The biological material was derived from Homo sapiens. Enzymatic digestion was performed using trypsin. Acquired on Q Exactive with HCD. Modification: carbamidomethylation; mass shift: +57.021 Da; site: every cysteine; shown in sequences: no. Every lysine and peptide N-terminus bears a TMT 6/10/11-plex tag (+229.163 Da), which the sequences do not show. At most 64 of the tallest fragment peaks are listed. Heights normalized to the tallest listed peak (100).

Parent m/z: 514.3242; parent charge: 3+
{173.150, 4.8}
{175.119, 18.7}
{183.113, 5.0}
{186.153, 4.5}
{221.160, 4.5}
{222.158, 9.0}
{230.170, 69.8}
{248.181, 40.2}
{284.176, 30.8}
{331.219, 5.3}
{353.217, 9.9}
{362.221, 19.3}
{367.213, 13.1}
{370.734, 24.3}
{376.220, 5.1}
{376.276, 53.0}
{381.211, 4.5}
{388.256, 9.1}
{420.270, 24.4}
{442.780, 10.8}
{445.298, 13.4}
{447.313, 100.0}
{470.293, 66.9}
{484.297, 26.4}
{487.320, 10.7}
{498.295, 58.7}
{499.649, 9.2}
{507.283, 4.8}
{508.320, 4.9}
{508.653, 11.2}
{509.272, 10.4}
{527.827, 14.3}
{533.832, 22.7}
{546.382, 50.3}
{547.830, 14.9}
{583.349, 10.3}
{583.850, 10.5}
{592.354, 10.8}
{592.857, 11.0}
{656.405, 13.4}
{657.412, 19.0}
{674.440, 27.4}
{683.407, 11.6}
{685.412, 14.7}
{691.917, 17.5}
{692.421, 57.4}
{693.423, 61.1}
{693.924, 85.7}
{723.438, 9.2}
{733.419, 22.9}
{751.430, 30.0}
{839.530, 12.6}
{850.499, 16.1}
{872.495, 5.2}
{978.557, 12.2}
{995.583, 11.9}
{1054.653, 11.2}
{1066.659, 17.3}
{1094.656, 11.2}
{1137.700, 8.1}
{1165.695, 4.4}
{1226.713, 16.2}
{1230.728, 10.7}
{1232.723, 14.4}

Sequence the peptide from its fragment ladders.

The precursor m/z of 514.3242 at charge 3+ translates to a neutral mass of 1539.951 Da.

Here is the y series, read from the C-terminus and starting from water plus a proton (19.018):
y1 376.276: +357.258 = K(+229.16)
y2 447.313: +71.037 = A
y3 546.382: +99.069 = V
y4 674.440: +128.058 = Q
y 1054.653: +380.213 = unidentified residues
Subtract the last y ion from the whole peptide (MH+): 486.31 = possibly R + T, after taking off the terminal +229.16

Take a proton (1.007) as the start and read the b series from the N-terminus:
b1 331.219: +330.212 = T with the terminal +229.16
b2 487.320: +156.101 = R
b 995.583: +508.263 = unidentified residues
b 1094.656: +99.073 = V
b 1165.695: +71.039 = A
Final b -> MH+ less water: 357.25 = K(+229.16)

Sequence with mass gaps: TR{380.213}QVAK.

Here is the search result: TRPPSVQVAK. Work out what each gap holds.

Gap 380.213 -> PPSV (380.206)
Its calculated mass is 1539.950 Da, and the precursor gives 1539.951.

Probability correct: 0.99
Annotation: 230.170: cleaved tag | 284.176: b3-NH3^2 | 331.219: b1 | 376.220: b5-NH3^2 | 376.276: y1 | 381.211: PPSV internal | 447.313: y2 | 470.293: b2-NH3 | 487.320: b2 | 498.295: b7^2 | 508.320: precursor-H2O^3 | 508.653: precursor-NH3^3 | 509.272: PPSVQ internal | 527.827: y8^2 | 546.382: y3 | 547.830: b8^2 | 583.349: b9^2 | 583.850: b9^2 isotope | 657.412: y4-NH3 | 674.440: y4 | 751.430: b5-NH3 | 850.499: b6-NH3 | 978.557: b7-NH3 | 995.583: b7 | 1054.653: y8 | 1066.659: a8 | 1094.656: b8 | 1137.700: a9 | 1165.695: b9